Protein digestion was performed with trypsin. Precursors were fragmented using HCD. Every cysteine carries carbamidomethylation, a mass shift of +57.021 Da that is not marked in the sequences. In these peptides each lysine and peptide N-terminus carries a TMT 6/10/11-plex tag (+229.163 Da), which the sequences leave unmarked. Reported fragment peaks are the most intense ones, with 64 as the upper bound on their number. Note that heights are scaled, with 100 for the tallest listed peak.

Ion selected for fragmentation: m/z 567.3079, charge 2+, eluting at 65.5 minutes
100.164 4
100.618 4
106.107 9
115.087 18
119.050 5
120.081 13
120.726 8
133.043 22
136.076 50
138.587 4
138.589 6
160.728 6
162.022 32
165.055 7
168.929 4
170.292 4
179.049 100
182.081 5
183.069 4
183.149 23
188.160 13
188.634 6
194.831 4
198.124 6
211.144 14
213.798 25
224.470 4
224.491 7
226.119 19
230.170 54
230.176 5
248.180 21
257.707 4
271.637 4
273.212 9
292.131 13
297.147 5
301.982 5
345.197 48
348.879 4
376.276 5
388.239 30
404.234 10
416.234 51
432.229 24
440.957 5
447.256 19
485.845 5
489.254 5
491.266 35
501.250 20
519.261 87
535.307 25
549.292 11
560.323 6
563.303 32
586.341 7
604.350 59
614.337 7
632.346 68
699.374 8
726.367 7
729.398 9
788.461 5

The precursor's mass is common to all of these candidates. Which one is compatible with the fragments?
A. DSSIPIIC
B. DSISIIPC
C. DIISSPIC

Best fit: A
Matched b and y ions: 7 for A, 4 for B and 3 for C.

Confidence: 99%
Labelled peaks: y1 +C (179.05); y2 +I (292.13); b1 +D (345.20); b2 +S (432.23); b3 +S (519.26); b4 +I (632.35); b5 +P (729.40); b3-H2O (501.25); b4-H2O (614.34); a2 (404.23); a3 (491.27); a4 (604.35); immonium C(cam) (133.04); whole tag (230.17)